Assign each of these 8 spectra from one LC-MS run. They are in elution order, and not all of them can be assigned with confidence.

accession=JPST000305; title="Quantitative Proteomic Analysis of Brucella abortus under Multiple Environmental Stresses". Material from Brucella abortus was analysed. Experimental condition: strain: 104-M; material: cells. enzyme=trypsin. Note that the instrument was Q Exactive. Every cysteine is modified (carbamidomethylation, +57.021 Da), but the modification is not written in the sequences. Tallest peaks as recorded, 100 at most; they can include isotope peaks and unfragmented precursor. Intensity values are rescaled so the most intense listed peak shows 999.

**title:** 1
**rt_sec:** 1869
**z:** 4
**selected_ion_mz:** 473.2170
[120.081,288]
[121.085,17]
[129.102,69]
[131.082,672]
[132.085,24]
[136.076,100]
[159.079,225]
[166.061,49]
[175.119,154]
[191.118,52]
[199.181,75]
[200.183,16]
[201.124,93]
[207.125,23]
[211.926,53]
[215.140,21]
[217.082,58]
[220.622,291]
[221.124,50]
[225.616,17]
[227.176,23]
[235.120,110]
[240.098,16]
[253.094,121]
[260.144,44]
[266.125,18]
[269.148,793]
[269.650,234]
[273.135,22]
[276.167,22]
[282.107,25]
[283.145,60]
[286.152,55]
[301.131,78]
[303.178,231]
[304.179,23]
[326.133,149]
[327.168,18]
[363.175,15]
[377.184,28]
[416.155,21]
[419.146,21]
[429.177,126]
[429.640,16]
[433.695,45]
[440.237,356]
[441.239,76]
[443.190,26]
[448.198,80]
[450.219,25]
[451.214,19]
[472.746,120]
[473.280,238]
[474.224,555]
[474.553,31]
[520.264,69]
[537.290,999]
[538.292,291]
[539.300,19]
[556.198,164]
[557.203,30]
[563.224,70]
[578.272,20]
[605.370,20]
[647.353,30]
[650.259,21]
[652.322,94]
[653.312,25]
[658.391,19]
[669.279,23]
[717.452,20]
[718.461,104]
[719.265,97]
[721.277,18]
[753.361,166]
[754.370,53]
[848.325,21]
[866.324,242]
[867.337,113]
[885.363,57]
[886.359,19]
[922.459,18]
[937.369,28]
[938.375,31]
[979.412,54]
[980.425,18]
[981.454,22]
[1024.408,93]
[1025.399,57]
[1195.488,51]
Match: SAFYHDSTDITDPHQR
Probability: 99%
Modifications: none | Formula: C81H116N24O29 | Calculated mass: 1888.8340 Da | Matched intensity: 64% | Specificity: one end was not made by the enzyme
Annotation: imm F 120.081 | imm F isotope 121.085 | a2 131.082 | a2 isotope 132.085 | imm Y 136.076 | b2 159.079 | y1 175.119 | PH-CO internal 207.125 | IT internal 215.140 | TD internal 217.082 | y3++ 220.622 | y3++ isotope 221.124 | PH internal 235.120 | HD internal 253.094 | HQ internal 266.125 | y4++ 269.148 | y4++ isotope 269.650 | YH-CO internal 273.135 | y2-NH3 286.152 | YH internal 301.131 | y2 303.178 | y2 isotope 304.179 | PHQ internal 363.175 | y6++ 377.184 | YHD internal 416.155 | y3 440.237 | y3 isotope 441.239 | FYH internal 448.198 | y4-NH3 520.264 | y4 537.290 | y4 isotope 538.292 | y4 2nd isotope 539.300 | FYHD internal 563.224 | y5 652.322 | y6 753.361 | y6 isotope 754.370 | b9 1024.408

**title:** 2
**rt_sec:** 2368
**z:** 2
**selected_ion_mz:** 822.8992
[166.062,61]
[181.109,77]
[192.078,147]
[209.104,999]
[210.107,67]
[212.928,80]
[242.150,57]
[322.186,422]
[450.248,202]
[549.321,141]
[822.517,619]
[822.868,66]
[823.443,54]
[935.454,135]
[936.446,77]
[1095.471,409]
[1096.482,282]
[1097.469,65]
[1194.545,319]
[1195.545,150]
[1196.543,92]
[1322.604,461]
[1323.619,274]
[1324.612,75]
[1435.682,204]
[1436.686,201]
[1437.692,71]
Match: AHIQVCGTTPCMLR with an M+1 precursor
Probability: 90%
Modifications: only the fixed ones | Formula: C67H114N22O20S3 | Calculated mass: 1642.7742 Da | Matched intensity: 80%
Annotation: a2 181.109 | b2 209.104 | b2 isotope 210.107 | IQ internal 242.150 | b3 322.186 | b4 450.248 | b5 549.321 | y8 935.454 | y9 1095.471 | y9 isotope 1096.482 | y10 1194.545 | y10 isotope 1195.545 | y10 2nd isotope 1196.543 | y11 1322.604 | y11 isotope 1323.619 | y11 2nd isotope 1324.612 | y12 1435.682 | y12 isotope 1436.686 | y12 2nd isotope 1437.692

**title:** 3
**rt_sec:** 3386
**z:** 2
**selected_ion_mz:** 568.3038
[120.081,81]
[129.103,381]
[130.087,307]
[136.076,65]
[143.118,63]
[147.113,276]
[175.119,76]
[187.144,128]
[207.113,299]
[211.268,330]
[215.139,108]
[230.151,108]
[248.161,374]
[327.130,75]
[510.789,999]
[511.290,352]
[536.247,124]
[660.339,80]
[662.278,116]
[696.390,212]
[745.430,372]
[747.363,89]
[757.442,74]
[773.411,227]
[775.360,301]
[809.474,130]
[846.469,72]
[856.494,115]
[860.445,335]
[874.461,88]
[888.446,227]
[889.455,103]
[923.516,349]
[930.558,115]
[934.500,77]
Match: DPNLEALITK plus a sodium ion in place of a proton (+21.982 Da), site not determined
Probability: 90%
Annotation: y1-H2O 129.103 | y1-NH3 130.087 | y1 147.113 | IT-CO internal 187.144 | IT internal 215.139 | y2-H2O 230.151 | y2 248.161 | b3 327.130 | y9++ 510.789 | y9++ isotope 511.290 | b6 662.278 | y6 696.390 | a7 747.363 | b7 775.360 | y7 809.474 | a8 860.445 | b8 888.446 | b8 isotope 889.455 | y8 923.516

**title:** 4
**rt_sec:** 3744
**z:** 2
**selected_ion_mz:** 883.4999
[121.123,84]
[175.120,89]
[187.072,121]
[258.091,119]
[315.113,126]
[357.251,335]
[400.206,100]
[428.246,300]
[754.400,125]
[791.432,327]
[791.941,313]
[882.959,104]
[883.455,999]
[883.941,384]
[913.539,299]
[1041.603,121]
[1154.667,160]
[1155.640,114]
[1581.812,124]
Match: AIPCGLLQN[+0.9840]GTVIAPIK
Probability: 80%
Annotation: PC internal 258.091 | PCG internal 315.113 | y3 357.251 | y15++ 791.432 | y9 913.539 | y10 1041.603 | y11 1154.667

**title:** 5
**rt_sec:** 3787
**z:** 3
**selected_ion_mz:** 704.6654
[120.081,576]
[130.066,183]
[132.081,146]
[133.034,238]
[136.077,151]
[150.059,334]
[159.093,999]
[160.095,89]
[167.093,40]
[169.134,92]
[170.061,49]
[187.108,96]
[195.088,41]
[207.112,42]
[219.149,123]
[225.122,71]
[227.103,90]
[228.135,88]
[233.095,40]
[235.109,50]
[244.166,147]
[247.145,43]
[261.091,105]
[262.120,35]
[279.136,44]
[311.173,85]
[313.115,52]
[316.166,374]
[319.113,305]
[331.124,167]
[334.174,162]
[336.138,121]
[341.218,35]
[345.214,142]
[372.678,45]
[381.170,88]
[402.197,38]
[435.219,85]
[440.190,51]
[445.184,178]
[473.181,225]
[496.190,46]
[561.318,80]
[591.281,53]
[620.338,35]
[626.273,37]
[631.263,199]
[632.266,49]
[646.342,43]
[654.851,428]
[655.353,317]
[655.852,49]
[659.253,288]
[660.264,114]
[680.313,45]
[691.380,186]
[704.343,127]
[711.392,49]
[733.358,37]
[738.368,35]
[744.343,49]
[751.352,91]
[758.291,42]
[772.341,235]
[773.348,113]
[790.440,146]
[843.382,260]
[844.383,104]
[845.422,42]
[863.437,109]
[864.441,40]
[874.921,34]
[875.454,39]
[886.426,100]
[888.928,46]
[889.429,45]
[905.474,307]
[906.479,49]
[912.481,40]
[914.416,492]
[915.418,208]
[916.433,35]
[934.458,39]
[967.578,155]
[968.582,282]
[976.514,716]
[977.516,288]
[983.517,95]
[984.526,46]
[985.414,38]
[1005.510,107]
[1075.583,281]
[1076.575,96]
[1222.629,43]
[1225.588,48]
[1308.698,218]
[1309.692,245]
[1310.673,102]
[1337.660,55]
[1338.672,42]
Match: YDGHWIAAPVNIHSTNWM
Probability: 99%
Modifications: none | Formula: C97H134N26O26S | Calculated mass: 2110.9683 Da | Matched intensity: 36% | Specificity: one end was not made by the enzyme
Annotation: imm Y 136.077 | y1 150.059 | imm W 159.093 | imm W isotope 160.095 | b2-H2O 261.091 | PVN internal 311.173 | y2 336.138 | GHW internal 381.170 | HSTN internal 440.190 | a4 445.184 | b4 473.181 | PVNIH internal 561.318 | y10-NH3++ 591.281 | a5 631.263 | a5 isotope 632.266 | b5 659.253 | a6 744.343 | y6-NH3 758.291 | b6 772.341 | b6 isotope 773.348 | b7 843.382 | b7 isotope 844.383 | a8 886.426 | b16++ 888.928 | b16++ isotope 889.429 | b8 914.416 | b8 isotope 915.418 | y8-NH3 985.414 | b12 1337.660 | b12 isotope 1338.672

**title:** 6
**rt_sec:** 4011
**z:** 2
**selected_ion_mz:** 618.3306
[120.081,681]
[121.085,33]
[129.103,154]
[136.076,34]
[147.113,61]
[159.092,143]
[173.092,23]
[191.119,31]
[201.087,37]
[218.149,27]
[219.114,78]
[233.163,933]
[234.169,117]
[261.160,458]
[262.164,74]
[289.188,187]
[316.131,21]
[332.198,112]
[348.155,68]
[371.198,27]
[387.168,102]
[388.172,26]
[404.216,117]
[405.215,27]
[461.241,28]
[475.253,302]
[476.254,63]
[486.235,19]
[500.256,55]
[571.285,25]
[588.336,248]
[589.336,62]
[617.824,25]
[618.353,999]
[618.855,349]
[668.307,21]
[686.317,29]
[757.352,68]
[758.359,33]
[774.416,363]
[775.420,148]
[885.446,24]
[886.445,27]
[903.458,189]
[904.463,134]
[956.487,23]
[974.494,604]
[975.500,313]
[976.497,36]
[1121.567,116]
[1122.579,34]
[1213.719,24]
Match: LFAEWLADAAK with an M+1 precursor
Probability: 99%
Modifications: none | Formula: C59H87N13O16 | Calculated mass: 1233.6394 Da | Matched intensity: 79%
Annotation: imm F 120.081 | imm F isotope 121.085 | y1-H2O 129.103 | y1 147.113 | imm W 159.092 | AE-CO internal 173.092 | FA-CO internal 191.119 | AE internal 201.087 | y2 218.149 | FA internal 219.114 | a2 233.163 | a2 isotope 234.169 | b2 261.160 | b2 isotope 262.164 | y3 289.188 | EW internal 316.131 | b3 332.198 | FAE internal 348.155 | AEW internal 387.168 | AEW internal isotope 388.172 | y4 404.216 | b4 461.241 | y5 475.253 | y5 isotope 476.254 | WLAD internal 486.235 | y6 588.336 | y6 isotope 589.336 | parent++ 617.824 | y7 774.416 | y7 isotope 775.420 | y8-H2O 885.446 | y8-H2O isotope 886.445 | y8 903.458 | y8 isotope 904.463 | y9-H2O 956.487 | y9 974.494 | y9 isotope 975.500 | y9 2nd isotope 976.497 | y10 1121.567 | y10 isotope 1122.579

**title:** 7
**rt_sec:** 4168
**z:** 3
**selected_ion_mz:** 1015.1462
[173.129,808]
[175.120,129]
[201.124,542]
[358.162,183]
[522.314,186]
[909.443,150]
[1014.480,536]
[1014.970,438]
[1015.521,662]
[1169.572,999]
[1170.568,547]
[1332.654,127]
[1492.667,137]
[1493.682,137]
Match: TVLEDMLGTQVTNFCYPYGDNTPIHR with an M+2 precursor
Probability: 90%
Modifications: only the fixed ones | Formula: C133H201N35O43S2 | Calculated mass: 3040.4059 Da | Matched intensity: 75%
Annotation: a2 173.129 | y1 175.120 | b2 201.124 | LED internal 358.162 | y4 522.314 | parent+++ 1014.480 | y10 1169.572 | y10 isotope 1170.568 | y12 1492.667 | y12 isotope 1493.682

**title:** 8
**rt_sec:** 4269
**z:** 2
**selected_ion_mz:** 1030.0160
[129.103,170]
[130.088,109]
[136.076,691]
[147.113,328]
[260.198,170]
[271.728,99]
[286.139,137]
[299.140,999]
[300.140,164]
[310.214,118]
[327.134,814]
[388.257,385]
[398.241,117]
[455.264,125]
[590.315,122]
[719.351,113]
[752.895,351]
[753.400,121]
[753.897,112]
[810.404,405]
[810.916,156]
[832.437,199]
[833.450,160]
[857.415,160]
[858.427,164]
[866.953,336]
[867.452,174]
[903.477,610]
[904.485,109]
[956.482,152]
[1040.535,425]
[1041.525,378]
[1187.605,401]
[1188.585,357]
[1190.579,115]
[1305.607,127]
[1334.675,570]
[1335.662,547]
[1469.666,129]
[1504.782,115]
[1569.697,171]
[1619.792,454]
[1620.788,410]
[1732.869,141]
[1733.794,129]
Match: YYLN[+0.9840]GIFFHAIESDGALK
Probability: 90%
Modifications: deamidation on N4 | Formula: C98H139N21O28 | Calculated mass: 2058.0098 Da | Matched intensity: 75%
Annotation: y1-H2O 129.103 | y1-NH3 130.088 | imm Y 136.076 | y1 147.113 | y2 260.198 | LN[+0.9840]G internal 286.139 | a2 299.140 | a2 isotope 300.140 | b2 327.134 | y4 388.257 | y6 590.315 | y7 719.351 | y14++ 752.895 | y14++ isotope 753.400 | y14++ 2nd isotope 753.897 | y15++ 810.404 | y8 832.437 | y16-NH3++ 858.427 | y16++ 866.953 | y16++ isotope 867.452 | y9 903.477 | y9 isotope 904.485 | y10 1040.535 | y11 1187.605 | y12 1334.675 | y14 1504.782 | y15 1619.792 | y15 isotope 1620.788 | y16 1732.869